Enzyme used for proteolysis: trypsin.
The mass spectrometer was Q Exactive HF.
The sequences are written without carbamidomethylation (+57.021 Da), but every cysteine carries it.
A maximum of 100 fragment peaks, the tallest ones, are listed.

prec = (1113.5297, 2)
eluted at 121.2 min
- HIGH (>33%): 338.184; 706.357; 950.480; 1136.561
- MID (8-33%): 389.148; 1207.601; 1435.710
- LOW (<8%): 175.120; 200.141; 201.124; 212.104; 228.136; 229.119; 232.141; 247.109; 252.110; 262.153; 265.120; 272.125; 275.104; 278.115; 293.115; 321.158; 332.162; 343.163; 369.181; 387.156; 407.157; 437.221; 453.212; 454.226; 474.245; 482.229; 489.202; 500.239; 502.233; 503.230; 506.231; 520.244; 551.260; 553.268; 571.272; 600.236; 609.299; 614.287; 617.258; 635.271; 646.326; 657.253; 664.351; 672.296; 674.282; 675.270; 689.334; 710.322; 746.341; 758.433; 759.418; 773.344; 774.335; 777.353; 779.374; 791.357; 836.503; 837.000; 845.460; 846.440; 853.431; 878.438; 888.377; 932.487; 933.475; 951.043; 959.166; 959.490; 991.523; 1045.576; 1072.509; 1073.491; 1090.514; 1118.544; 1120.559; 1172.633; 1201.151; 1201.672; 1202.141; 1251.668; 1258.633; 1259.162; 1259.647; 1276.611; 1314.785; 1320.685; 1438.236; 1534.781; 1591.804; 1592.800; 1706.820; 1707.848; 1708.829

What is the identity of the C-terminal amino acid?
Arginine, symbol R.

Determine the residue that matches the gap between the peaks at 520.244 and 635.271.
Observed 115.027, residue mass 115.027, matched to aspartate (D).

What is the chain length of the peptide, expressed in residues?
Residues: 19.

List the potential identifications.
1. EYNLDGVDLAWPFPGVDYR	0.90

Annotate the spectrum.
175.120: y1
200.141: NL-28 internal
201.124: LD-28 internal
228.136: NL internal
229.119: LD internal
265.120: a2
272.125: DGV internal
275.104: b2-18
278.115: YN internal
293.115: b2
321.158: y2-17
338.184: y2
343.163: NLD internal
369.181: PGVD internal
387.156: DGVD internal
389.148: b3-18
407.157: b3
453.212: y3
502.233: b4-18
506.231: YNLD internal
520.244: b4
609.299: y5
617.258: b5-18
635.271: b5
674.282: b6-18
675.270: b6-17
689.334: y6-17
706.357: y6
774.335: b7-17
791.357: b7
853.431: y7
888.377: b8-18
950.480: y8
1072.509: b10-18
1073.491: b10-17
1090.514: b10
1118.544: y9-18
1136.561: y9
1207.601: y10
1320.685: y11
1435.710: y12
1534.781: y13
1591.804: y14
1592.800: y14 M+1
1706.820: y15

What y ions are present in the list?
y1, y2, y3, y5, y6, y7, y8, y9, y10, y11, y12, y13, y14 and y15.